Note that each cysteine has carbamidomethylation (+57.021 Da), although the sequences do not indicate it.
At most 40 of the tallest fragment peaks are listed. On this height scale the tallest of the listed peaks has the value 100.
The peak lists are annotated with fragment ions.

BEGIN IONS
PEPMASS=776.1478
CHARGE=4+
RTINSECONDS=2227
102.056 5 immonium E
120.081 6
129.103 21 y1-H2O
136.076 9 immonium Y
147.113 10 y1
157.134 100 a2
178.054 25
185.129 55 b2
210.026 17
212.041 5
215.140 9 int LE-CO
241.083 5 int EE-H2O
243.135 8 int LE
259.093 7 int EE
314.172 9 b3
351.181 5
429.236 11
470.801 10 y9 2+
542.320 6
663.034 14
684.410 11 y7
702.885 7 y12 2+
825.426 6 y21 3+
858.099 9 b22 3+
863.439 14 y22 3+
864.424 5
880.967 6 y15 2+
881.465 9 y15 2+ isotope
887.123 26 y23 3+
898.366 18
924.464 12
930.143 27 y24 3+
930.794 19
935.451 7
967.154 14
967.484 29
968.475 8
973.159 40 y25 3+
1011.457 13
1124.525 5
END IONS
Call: ALEEANNDLENKIQDWYDKKGPAAIQK, 0.90
Mass error: +5.0 ppm
Protein match: Keratin, type I cytoskeletal 9 (KRT9, P35527)
Order taken from the database: A1-L2, N7-K12, I13-D15, W16-D18, G21-P22, A23-Q26

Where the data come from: Source species: Homo sapiens. Sample conditions: strain: HUVEC; material: endothelial cell lysate immunoprecipitate; treatment: untreated; time: 0 min; extract: control IP (mouse IgG); method: nanoLC-MS/MS Q Exactive, label-free DDA. Frag. method: HCD.